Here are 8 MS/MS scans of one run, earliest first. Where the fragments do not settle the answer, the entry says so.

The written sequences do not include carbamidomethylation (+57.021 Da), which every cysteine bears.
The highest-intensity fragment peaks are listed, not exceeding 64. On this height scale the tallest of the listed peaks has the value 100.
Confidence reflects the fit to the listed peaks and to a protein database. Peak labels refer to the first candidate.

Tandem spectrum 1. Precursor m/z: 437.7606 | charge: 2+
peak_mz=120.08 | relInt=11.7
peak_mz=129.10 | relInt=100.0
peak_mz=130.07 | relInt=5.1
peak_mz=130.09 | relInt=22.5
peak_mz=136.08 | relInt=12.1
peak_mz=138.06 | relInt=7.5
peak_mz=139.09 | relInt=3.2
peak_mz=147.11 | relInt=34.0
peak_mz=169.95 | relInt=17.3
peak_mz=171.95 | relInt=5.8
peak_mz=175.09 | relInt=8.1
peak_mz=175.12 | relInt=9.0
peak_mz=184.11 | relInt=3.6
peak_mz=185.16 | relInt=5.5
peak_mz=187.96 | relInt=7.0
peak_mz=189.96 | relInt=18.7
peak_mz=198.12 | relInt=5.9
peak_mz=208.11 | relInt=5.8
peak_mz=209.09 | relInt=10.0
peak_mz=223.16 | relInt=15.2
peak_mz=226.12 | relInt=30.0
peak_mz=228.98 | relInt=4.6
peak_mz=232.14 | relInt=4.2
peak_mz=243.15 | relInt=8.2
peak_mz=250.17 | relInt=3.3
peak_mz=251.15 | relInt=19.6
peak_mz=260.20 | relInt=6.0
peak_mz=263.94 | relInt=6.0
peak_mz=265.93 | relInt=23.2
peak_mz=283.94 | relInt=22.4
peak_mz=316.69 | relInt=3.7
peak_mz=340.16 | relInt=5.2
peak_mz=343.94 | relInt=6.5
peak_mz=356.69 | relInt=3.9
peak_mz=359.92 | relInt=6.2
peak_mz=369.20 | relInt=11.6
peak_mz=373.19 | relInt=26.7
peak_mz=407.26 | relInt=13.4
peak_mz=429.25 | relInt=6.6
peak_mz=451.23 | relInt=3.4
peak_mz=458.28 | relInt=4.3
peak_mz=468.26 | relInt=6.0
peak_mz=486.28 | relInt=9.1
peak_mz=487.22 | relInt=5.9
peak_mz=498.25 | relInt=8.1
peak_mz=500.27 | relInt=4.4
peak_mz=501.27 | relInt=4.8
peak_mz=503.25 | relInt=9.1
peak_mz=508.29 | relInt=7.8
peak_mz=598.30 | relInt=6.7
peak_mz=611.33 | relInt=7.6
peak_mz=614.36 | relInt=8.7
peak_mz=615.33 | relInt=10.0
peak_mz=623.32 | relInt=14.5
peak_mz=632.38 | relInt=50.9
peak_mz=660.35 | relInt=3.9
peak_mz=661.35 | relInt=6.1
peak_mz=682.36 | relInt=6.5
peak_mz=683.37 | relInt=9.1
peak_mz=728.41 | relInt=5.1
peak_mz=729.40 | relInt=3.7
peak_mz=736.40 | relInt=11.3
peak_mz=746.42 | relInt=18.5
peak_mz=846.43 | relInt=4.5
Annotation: nothing assigned
Sequence: no peptide assigned
Measured neutral mass: 873.507 Da

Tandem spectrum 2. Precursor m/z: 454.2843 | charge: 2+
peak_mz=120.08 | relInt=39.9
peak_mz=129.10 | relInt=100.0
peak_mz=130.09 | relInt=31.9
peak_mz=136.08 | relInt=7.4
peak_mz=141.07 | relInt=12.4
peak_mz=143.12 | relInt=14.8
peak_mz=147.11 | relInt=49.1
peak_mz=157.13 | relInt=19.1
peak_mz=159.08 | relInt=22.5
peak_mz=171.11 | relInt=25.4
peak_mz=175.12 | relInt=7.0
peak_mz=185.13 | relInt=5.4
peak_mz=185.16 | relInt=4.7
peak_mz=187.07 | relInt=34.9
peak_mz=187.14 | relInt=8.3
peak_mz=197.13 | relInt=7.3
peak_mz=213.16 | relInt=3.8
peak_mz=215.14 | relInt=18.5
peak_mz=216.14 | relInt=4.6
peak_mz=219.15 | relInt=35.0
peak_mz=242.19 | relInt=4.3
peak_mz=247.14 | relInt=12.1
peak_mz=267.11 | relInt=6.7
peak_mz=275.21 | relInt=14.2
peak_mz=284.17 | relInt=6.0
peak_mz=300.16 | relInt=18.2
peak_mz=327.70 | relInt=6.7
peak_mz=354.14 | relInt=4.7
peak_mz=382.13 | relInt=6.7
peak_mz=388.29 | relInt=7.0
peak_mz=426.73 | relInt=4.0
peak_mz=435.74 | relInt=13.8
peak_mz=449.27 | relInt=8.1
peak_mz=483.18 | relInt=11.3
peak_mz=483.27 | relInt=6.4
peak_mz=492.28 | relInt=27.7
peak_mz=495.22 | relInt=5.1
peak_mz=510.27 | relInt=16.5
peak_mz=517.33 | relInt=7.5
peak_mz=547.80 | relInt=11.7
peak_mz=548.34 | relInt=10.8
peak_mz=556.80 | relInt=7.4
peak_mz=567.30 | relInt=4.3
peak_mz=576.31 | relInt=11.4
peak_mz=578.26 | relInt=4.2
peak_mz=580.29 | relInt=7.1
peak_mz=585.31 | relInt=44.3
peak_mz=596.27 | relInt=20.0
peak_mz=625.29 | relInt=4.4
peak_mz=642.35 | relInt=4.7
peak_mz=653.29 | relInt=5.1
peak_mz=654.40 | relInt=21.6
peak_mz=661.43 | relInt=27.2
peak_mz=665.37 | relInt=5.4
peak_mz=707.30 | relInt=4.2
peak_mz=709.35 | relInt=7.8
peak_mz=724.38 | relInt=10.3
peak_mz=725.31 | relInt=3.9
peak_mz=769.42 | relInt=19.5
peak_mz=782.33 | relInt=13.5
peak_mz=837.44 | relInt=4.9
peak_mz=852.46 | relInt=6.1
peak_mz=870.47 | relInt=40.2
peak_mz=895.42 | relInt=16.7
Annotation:
- y1, 147.11
- y2, 275.21
- y4, 449.27
- y5, 548.34
- y6, 661.43
- b2, 247.14
- y1-H2O, 129.10
- y1-NH3, 130.09
- y4-H2O++, 216.14
- a2, 219.15
- Imm-F, 120.08
Sequence: FVIVSSKK
Assignment confidence: 85%
Lower-ranked matches: anything else (15%)
Precursor mass error: +0.2 ppm
Cleavages seen: 5 of 7
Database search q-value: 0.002
Measured neutral mass: 906.554 Da

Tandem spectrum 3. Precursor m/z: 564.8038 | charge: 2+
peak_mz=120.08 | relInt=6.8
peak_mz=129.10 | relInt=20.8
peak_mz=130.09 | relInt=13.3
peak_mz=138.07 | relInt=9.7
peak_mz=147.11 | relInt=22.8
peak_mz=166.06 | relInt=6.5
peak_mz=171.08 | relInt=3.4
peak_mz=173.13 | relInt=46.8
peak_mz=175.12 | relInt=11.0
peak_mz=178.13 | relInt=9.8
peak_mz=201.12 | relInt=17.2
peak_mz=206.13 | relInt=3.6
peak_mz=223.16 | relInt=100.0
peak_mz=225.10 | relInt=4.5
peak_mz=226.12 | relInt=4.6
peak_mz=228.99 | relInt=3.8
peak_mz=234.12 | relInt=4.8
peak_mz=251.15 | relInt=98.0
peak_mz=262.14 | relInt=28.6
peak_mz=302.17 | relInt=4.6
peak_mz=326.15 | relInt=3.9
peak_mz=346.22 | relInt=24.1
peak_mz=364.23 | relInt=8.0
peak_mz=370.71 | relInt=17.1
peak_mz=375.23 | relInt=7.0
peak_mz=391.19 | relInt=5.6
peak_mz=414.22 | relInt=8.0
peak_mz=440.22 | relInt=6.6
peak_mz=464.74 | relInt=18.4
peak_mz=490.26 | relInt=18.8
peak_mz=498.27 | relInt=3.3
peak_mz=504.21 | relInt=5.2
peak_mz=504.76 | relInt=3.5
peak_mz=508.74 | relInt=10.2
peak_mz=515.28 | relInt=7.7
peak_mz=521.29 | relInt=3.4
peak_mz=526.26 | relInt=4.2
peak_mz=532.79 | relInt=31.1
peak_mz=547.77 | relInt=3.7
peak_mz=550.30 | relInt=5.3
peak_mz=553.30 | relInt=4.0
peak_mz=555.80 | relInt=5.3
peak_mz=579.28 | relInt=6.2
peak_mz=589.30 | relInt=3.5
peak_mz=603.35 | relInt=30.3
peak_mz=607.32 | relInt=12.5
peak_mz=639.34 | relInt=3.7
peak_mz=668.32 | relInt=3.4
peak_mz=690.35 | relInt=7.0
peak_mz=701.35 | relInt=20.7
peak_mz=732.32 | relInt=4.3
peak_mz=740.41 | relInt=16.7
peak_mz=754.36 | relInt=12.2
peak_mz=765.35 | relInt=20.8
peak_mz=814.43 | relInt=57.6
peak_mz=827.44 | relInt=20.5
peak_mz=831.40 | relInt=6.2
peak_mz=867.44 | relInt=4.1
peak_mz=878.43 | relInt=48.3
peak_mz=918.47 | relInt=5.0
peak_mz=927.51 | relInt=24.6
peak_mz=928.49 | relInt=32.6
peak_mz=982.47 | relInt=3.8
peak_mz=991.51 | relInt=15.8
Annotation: nothing assigned
Sequence: not identified
Measured neutral mass: 1127.593 Da

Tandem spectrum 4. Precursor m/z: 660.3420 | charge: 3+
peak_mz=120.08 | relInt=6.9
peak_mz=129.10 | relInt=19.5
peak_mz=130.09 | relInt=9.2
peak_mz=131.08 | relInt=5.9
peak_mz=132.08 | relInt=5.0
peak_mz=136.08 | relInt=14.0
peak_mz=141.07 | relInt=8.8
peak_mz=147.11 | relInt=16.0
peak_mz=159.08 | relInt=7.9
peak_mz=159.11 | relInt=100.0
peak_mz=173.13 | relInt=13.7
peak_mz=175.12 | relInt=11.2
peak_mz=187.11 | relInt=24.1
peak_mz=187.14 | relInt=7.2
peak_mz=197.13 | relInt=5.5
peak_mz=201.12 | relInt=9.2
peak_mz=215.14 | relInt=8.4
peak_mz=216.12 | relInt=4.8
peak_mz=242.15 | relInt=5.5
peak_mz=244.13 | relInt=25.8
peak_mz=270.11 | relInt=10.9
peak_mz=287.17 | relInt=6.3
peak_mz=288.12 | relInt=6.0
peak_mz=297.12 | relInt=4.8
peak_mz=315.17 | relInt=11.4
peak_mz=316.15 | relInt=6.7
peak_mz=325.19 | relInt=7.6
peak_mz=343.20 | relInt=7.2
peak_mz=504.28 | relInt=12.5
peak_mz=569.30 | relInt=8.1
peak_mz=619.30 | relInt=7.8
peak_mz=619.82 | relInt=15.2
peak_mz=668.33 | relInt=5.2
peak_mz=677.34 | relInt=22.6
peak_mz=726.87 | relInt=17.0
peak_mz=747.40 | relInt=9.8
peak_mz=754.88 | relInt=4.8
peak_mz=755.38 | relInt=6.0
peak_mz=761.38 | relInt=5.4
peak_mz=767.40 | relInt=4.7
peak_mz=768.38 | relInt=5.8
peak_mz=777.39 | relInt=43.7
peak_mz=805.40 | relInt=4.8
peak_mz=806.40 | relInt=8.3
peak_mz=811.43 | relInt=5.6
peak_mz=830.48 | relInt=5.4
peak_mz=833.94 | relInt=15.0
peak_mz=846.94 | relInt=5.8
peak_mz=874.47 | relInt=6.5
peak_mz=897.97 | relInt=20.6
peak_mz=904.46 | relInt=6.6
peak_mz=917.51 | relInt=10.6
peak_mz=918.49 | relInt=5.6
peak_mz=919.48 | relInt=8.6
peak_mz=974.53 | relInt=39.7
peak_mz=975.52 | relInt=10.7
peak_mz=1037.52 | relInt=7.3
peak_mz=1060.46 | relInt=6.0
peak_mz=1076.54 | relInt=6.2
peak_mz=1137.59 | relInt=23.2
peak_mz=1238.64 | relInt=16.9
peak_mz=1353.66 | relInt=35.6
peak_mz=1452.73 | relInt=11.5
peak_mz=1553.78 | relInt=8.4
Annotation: nothing assigned
Sequence: unassigned
Measured neutral mass: 1978.004 Da

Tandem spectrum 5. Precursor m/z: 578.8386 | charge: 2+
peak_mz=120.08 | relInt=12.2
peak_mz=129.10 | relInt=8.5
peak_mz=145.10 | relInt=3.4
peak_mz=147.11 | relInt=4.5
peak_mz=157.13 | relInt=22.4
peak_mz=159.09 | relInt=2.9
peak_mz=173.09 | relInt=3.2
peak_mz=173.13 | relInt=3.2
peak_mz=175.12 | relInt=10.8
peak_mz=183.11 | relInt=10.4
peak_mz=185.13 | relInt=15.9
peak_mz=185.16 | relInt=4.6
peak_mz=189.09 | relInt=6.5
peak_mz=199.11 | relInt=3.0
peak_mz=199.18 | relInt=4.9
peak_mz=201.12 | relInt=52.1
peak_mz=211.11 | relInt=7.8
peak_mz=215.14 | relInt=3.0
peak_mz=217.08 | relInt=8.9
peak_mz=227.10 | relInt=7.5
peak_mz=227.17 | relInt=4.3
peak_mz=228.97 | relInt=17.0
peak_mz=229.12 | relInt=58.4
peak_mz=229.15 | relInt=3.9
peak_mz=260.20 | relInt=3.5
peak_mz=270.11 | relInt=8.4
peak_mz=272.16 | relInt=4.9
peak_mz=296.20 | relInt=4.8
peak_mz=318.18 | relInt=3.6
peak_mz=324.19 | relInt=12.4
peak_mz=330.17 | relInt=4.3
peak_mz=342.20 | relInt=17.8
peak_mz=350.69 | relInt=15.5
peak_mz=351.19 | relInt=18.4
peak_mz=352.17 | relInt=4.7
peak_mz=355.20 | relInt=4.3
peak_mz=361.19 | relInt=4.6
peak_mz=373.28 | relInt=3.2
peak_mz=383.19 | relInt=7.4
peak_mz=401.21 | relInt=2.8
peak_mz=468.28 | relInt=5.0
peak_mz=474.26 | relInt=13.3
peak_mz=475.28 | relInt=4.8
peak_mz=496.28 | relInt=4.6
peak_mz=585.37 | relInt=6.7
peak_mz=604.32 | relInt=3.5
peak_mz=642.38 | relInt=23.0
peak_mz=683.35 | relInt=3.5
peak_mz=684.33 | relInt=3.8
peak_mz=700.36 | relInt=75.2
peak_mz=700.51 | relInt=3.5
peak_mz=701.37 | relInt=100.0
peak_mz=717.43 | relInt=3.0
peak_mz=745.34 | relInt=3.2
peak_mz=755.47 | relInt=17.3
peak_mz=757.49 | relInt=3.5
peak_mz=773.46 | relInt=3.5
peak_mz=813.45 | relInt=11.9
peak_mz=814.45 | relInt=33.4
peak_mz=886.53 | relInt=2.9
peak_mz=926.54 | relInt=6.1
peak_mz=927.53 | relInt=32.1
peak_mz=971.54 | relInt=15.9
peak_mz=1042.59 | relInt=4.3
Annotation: nothing assigned
Sequence: no reliable match
Measured neutral mass: 1155.663 Da

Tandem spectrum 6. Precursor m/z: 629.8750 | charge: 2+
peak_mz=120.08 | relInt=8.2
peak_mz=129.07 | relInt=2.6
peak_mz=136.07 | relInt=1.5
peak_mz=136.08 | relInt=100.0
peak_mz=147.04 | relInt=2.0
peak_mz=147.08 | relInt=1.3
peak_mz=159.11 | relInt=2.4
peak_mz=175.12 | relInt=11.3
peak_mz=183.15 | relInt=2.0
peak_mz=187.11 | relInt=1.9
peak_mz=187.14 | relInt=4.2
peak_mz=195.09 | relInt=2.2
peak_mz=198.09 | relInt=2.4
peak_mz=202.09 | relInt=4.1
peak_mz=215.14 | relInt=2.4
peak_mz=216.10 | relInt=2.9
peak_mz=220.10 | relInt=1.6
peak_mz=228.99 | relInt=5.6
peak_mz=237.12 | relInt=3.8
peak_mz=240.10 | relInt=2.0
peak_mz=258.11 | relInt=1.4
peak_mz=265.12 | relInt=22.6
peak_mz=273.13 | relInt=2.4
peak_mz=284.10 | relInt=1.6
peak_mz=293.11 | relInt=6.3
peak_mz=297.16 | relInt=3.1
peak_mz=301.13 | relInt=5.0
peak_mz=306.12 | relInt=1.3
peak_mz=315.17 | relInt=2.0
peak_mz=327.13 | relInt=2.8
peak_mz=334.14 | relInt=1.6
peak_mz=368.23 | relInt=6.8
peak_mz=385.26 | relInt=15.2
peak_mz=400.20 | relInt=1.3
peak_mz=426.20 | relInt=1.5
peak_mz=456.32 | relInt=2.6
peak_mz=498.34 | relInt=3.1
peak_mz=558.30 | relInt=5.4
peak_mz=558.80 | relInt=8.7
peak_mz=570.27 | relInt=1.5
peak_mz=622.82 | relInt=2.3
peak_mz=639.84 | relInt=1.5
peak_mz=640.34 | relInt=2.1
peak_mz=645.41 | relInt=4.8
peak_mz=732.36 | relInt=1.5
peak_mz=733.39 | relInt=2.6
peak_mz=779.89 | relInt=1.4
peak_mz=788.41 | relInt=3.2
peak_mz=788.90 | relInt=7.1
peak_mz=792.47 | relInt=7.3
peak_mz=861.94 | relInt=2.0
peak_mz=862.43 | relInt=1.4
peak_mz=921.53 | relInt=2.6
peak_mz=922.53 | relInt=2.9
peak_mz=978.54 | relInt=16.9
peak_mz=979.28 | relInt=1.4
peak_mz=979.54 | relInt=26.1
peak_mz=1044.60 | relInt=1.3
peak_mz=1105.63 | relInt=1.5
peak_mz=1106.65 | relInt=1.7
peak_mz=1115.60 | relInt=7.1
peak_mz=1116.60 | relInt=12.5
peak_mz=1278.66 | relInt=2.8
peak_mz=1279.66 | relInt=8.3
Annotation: nothing assigned
Sequence: no peptide assigned
Measured neutral mass: 1257.735 Da
Seems to contain ions of: YEQSVYHGEFFIPLR [z=3] - y1 175.12, b2 293.11, y3 385.26, y4 498.34, y5 645.41, y6 792.47, y8 978.54, y9 1115.60, y10 1278.66

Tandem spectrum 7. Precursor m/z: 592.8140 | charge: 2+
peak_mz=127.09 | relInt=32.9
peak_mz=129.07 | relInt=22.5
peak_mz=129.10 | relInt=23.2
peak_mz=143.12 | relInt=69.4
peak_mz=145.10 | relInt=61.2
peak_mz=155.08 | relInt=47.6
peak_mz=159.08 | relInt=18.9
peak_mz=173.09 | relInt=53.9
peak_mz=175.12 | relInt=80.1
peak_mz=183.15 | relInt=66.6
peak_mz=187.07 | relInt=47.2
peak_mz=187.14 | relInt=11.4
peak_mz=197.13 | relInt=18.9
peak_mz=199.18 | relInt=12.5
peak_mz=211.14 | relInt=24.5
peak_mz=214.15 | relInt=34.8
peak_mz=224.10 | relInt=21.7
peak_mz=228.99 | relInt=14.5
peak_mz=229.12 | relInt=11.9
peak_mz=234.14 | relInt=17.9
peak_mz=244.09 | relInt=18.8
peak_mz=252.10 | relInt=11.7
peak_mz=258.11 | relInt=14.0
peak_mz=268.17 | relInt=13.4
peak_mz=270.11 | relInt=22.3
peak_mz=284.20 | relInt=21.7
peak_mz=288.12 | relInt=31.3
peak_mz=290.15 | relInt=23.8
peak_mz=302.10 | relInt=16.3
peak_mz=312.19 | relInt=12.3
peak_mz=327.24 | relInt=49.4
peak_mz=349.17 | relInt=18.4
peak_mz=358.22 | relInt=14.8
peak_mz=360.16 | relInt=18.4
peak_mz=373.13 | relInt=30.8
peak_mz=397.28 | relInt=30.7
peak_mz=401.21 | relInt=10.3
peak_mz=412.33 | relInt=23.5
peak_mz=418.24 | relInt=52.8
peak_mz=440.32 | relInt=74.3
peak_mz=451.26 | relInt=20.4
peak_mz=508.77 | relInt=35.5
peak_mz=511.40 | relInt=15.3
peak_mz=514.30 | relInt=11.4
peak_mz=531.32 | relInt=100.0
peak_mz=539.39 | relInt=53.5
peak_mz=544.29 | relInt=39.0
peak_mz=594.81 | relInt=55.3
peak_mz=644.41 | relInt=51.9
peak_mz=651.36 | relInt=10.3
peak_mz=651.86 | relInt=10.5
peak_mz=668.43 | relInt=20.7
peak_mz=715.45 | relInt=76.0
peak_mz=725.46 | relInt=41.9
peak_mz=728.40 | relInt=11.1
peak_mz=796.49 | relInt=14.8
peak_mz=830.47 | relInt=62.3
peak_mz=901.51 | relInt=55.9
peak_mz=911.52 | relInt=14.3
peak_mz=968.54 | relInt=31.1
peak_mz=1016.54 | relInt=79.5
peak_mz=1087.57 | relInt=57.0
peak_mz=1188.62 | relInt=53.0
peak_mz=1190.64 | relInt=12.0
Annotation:
- y2, 234.14
- y1-H2O, 129.10
- a2, 173.09
- a3, 288.12
Sequence: AEDYVILFSK
Assignment confidence: 30%
Lower-ranked matches: anything else (70%)
Measured neutral mass: 1183.613 Da

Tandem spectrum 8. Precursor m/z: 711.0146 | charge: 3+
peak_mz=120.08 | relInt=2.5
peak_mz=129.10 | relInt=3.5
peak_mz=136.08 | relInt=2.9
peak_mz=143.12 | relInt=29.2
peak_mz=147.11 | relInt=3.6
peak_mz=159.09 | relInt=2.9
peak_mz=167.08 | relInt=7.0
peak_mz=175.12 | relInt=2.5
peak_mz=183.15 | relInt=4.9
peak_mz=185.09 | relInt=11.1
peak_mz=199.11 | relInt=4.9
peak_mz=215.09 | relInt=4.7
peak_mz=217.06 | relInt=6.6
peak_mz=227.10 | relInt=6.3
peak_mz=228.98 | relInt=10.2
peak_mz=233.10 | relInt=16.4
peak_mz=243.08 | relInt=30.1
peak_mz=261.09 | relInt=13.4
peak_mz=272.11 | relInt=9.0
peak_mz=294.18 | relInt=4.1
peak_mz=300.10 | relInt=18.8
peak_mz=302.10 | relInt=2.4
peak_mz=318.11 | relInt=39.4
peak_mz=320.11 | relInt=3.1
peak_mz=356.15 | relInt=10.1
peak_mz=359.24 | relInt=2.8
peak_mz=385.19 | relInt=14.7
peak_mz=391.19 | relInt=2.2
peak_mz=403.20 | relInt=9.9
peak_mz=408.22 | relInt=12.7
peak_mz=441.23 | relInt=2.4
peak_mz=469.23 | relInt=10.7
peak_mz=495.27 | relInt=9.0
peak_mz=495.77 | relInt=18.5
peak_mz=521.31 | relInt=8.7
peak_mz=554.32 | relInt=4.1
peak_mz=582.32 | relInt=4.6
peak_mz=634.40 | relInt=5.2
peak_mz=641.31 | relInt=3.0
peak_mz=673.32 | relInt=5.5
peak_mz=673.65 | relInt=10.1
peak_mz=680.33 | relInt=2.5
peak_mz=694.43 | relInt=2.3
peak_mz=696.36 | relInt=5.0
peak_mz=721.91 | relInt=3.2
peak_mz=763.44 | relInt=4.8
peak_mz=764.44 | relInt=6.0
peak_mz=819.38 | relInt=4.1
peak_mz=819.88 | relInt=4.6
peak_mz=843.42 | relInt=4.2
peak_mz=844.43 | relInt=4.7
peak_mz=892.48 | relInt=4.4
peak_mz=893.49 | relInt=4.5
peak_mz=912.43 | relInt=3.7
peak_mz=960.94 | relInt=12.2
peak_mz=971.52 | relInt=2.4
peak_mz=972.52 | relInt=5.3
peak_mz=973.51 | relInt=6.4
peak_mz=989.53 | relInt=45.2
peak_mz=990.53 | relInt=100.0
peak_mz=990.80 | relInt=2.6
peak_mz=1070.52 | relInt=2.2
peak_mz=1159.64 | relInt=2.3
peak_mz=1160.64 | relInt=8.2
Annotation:
- y1, 175.12
- y3, 359.24
- y13++, 819.38
- y14++, 912.43
- y15++, 960.94
- y16+++, 673.32
- a2, 183.15
- Imm-F, 120.08
- Imm-W, 159.09
- y16+++ iso1, 673.65
- y13++ iso1, 819.88
Sequence: LPPWFEEVNERMEDLAR
Assignment confidence: 75%
Lower-ranked matches: anything else (25%)
Measured neutral mass: 2130.022 Da
Apparently also in the isolation window: EMGIPEELLNFK [z=2] - y1 147.11, b2 261.09, y2 294.18, b3 318.11, y3 408.22, y4 521.31, y5 634.40, y6 763.44, y7 892.48, y8 989.53, y10 1159.64

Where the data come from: Experimental condition: organism: Metallosphaera javensis; material: whole cells; treatment: none (host monoculture). Protease used: trypsin. Data were collected with HCD fragmentation on Orbitrap Exploris 480.